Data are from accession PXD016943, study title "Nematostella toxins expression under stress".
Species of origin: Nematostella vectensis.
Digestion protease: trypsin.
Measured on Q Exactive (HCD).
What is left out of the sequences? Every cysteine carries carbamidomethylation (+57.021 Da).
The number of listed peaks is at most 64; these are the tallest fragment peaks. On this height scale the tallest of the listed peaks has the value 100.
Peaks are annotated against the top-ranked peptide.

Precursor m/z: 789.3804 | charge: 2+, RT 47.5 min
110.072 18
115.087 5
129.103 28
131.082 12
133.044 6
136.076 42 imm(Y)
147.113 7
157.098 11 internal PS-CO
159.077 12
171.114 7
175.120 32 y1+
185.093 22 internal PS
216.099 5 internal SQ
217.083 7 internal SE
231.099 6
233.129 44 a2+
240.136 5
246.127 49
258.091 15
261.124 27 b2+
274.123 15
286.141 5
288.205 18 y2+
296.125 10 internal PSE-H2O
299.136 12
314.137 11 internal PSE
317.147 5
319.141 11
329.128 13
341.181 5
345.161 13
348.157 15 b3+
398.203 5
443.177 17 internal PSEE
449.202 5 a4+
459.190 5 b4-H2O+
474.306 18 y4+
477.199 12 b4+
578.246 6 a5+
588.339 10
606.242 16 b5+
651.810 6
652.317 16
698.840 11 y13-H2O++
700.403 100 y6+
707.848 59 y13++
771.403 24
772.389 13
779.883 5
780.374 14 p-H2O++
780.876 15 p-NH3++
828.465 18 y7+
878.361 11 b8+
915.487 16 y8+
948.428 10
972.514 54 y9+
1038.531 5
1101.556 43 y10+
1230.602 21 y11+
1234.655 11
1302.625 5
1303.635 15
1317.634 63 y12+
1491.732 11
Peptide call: YPSEEGSQPESVIR
Estimated probability: 99%
Other candidates: nothing close
Chemical formula: C67H104N18O26
Monoisotopic mass: 1576.7369 Da
Precursor error: +5.9 ppm
Share of listed intensity explained: 66%
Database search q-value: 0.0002
Protein match: Uncharacterized protein (NEMVEDRAFT_v1g223033, A7T6J3)
Protein positions: 55-68
Observed mass: 1576.746 Da
Order taken from the database: P9-E10, S11-V12